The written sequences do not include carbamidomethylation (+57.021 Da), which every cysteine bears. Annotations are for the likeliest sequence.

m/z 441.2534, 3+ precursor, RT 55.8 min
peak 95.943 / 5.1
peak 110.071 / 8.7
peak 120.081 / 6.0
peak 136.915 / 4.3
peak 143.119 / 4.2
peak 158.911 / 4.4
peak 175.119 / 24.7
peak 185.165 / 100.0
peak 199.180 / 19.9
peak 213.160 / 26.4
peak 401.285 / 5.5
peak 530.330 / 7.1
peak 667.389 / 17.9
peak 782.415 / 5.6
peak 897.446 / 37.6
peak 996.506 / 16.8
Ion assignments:
| m/z | ion |
|---|---|
| 110.071 | imm(H) |
| 175.119 | y1 |
| 185.165 | a2 |
| 213.160 | b2 |
| 401.285 | y3 |
| 530.330 | y4 |
| 667.389 | y5 |
| 782.415 | y6 |
| 897.446 | y7 |
| 996.506 | y8 |
Peptide: VLIVDDHELIR
Match confidence: high, 99%
Other possibilities: none close
Chemical formula: C59H100N16O18; Explained intensity: 85%; Bonds covered: 8 of 10; Neutral mass: 1320.738 Da; Order not shown by the fragments: V1-L2

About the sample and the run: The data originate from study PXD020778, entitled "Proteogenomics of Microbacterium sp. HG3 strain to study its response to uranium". Sample organism: Microbacterium sp. Conditions of this sample: strain: HG3. The peptides result from digestion with trypsin. Spectra were acquired on Q Exactive HF.